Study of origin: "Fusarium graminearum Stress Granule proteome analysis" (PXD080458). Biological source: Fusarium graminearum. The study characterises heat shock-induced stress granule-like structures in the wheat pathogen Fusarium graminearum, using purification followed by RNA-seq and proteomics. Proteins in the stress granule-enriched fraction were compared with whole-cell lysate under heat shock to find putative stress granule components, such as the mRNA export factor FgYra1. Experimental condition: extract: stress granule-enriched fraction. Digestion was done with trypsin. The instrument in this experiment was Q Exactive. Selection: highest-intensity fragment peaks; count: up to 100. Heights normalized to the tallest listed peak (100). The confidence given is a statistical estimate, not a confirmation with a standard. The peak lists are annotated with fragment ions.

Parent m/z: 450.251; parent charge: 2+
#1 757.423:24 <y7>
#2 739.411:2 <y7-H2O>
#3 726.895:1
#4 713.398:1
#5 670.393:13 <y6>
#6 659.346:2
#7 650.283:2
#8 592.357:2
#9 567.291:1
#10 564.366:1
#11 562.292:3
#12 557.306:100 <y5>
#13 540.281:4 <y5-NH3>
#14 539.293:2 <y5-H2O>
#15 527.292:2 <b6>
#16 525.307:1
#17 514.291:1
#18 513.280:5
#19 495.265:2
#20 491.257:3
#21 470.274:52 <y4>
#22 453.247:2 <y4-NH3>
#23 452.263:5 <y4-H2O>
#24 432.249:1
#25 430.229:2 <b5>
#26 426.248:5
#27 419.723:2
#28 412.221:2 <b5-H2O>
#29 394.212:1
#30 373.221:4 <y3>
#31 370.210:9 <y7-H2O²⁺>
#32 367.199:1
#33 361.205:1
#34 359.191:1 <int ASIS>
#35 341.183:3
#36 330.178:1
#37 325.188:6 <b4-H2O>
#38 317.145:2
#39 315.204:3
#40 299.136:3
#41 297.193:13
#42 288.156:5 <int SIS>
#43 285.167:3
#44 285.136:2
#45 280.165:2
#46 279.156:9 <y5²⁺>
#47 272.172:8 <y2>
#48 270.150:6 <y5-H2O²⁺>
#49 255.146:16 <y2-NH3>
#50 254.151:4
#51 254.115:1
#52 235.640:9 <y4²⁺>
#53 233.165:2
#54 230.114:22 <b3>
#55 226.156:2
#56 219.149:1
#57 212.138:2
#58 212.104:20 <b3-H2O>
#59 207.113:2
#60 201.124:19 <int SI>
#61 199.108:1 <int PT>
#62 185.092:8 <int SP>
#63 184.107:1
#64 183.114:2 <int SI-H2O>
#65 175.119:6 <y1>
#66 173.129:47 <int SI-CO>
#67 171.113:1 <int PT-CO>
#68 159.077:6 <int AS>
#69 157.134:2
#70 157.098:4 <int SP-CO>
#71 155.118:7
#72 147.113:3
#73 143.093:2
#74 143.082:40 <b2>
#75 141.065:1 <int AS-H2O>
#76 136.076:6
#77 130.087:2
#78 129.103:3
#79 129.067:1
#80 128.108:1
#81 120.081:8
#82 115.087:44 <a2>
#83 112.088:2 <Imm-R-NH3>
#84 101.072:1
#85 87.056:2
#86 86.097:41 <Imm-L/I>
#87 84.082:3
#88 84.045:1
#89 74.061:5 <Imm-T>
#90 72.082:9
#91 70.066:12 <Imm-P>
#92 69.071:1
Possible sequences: {"AASISPTPR": "secure, 99%"}
Mods: none
Formula: C38H66N12O13
Calculated mass: 898.4872 Da
Cleavages seen: 7 of 8
From protein: ATPase synthesis protein 25 (FUG_LOCUS89273, A0A2H3HAE3)
Position in protein: 61-69
Species: Gibberella zeae
Neutral mass: 898.487 Da